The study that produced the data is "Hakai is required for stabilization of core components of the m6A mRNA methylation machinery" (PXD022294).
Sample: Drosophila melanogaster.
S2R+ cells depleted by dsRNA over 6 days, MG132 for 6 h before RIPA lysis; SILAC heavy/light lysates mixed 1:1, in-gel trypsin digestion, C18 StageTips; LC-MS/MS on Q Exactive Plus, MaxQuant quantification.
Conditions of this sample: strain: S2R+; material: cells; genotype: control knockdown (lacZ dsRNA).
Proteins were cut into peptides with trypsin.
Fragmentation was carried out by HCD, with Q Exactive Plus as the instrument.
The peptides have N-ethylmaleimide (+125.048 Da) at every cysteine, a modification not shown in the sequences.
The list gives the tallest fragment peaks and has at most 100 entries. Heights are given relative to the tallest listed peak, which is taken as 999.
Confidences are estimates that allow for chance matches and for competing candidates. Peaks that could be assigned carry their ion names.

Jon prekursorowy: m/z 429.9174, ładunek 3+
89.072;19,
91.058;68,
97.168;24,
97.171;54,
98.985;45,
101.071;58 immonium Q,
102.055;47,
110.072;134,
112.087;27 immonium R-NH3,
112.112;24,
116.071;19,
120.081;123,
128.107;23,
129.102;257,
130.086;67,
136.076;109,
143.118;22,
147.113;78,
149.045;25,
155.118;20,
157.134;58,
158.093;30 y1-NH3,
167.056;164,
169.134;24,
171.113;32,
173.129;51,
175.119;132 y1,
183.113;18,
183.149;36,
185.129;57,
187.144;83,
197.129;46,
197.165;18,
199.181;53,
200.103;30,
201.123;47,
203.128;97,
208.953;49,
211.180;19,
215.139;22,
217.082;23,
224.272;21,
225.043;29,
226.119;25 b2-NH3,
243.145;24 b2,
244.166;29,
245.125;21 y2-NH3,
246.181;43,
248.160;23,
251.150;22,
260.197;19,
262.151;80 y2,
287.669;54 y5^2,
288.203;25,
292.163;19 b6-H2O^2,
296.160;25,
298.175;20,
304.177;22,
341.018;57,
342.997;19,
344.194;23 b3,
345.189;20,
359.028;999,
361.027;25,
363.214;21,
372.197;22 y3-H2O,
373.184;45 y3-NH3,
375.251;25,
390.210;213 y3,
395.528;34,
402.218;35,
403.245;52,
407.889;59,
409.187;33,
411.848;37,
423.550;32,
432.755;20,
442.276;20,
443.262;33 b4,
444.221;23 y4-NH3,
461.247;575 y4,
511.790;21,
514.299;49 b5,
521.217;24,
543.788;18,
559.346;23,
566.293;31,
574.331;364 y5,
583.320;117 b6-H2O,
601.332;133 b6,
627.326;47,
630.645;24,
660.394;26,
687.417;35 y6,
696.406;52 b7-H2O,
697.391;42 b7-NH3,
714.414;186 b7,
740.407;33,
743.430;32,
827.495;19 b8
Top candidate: KNTVASLLAQSR
Estimated confidence: near certain
Modifications: none
Formula: C54H98N18O18
Mass error: -0.2 ppm
Share of listed intensity explained: 37%
Bonds covered: 10 of 11
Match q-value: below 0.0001
Residues whose order the peaks leave open: K1-N2